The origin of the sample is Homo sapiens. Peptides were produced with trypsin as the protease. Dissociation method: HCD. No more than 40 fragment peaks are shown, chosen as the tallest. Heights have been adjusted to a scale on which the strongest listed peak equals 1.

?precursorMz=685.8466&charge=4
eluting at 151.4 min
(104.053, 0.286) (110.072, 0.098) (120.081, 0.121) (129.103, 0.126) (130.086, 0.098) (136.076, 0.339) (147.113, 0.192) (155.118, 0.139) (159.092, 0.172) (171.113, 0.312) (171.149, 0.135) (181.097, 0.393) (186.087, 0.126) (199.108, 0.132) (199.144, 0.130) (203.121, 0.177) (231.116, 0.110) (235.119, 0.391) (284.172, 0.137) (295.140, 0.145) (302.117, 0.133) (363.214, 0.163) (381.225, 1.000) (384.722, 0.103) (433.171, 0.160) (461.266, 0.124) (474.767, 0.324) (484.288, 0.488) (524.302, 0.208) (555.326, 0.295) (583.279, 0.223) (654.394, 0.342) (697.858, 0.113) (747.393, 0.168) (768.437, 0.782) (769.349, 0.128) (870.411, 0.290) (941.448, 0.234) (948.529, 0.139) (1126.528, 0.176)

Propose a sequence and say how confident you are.
IRVN(+0.98)AVNPTVVMTSMGQATWSDPHK
Match confidence: confident

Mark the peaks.
147.113 = y(1); 284.172 = y(2); 381.225 = y(3); 583.279 = y(5); 870.411 = y(7); 941.448 = y(8); 1126.528 = y(10); 484.288 = b(4); 555.326 = b(5); 654.394 = b(6); 768.437 = b(7); 384.722 = b(7)^2+; 129.103 = y(1)-H2O; 130.086 = y(1)-NH3; 363.214 = y(3)-H2O; 948.529 = b(9)-H2O; 474.767 = b(9)-H2O^2+; 524.302 = b(10)-H2O^2+; 171.113 = internal AV; 171.149 = internal VV-CO; 181.097 = internal PT-H2O; 186.087 = internal GQ; 199.108 = internal PT; 199.144 = internal VV; 203.121 = internal VM-CO; 231.116 = internal VM; 235.119 = internal PH; 104.053 = immonium M; 110.072 = immonium H; 159.092 = immonium W

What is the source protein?
L-xylulose reductase (DCXR, Q7Z4W1), residues 172 to 196.

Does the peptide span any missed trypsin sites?
Missed cleavages: 1; C-terminal to R2.

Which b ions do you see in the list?
b4, b5, b6 and b7.